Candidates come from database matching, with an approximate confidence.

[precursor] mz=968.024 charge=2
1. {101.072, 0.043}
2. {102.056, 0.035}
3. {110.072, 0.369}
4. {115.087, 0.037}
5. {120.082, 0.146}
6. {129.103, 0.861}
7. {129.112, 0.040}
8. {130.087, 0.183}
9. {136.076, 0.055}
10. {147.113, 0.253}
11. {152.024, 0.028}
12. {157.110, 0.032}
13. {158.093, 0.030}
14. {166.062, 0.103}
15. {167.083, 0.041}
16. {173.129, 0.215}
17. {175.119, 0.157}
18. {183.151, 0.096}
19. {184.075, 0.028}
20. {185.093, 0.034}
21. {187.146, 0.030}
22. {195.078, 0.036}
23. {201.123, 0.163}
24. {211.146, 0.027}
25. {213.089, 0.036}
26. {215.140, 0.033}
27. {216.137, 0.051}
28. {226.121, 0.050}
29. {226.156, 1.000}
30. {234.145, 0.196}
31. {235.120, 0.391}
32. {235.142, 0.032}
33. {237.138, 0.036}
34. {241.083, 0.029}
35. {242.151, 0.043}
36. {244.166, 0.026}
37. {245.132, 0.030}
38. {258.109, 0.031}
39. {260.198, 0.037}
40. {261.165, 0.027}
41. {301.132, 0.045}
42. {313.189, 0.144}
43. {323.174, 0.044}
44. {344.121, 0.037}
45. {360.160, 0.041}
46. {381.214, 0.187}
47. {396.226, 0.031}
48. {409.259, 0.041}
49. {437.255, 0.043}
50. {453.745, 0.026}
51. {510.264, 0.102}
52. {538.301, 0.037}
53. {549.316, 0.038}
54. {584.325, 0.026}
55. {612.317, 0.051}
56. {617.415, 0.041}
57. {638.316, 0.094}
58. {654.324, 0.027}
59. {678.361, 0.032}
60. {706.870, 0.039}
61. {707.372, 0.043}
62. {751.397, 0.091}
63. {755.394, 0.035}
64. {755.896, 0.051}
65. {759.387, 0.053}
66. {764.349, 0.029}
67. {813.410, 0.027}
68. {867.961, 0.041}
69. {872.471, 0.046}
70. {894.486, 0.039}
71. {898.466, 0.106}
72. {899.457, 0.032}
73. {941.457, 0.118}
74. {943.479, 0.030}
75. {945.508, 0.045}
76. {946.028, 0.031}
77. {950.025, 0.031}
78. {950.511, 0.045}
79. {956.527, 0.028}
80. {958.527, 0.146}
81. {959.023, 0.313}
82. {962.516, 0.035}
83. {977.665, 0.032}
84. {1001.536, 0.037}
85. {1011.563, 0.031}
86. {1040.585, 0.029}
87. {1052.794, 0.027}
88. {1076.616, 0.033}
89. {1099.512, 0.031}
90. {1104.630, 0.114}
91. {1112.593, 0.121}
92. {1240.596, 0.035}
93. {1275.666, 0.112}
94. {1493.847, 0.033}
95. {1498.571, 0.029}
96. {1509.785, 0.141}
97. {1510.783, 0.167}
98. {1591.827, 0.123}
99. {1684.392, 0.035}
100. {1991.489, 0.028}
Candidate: LSPKPHYTLFLQEFSK (prob. 99%)
Modifications: none
Chemical formula: C93H139N21O24
Monoisotopic mass: 1934.0302 Da
Protein's organism: Neurospora crassa
Order taken from the database: L1-S2, P3-K4
Fragment ions: imm(Q) at 101.072, imm(E) at 102.056, imm(H) at 110.072, imm(F) at 120.082, y1-H2O at 129.103, y1-NH3 at 130.087, imm(Y) at 136.076, y1 at 147.113, a2 at 173.129, b2 at 201.123, y2-H2O at 216.137, y2 at 234.145, int SPK at 313.189, y3 at 381.214, b8-H2O(2+) at 453.745, y4 at 510.264, b10-NH3(2+) at 584.325, int PHYTL at 612.317, y5 at 638.316, y11(2+) at 706.870, y11(2+) iso1 at 707.372, y6 at 751.397, y12(2+) at 755.394, y12(2+) iso1 at 755.896, int PHYTLF at 759.387, y14(2+) at 867.961, y7 at 898.466, p-H2O(2+) at 959.023, y8 at 1011.563, y9 at 1112.593, y10 at 1275.666, y12 at 1509.785, y12 iso1 at 1510.783

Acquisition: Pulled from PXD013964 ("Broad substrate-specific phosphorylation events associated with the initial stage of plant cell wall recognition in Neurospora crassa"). Organism: Neurospora crassa. Sample details: strain: FGSC 2489; genotype: wild type; medium: Vogel's salts, pre-grown on 2% sucrose; treatment: D-xylose; dose: 2 mM; time: 2 minute. Proteolysis: trypsin. Analysis was carried out on Q Exactive.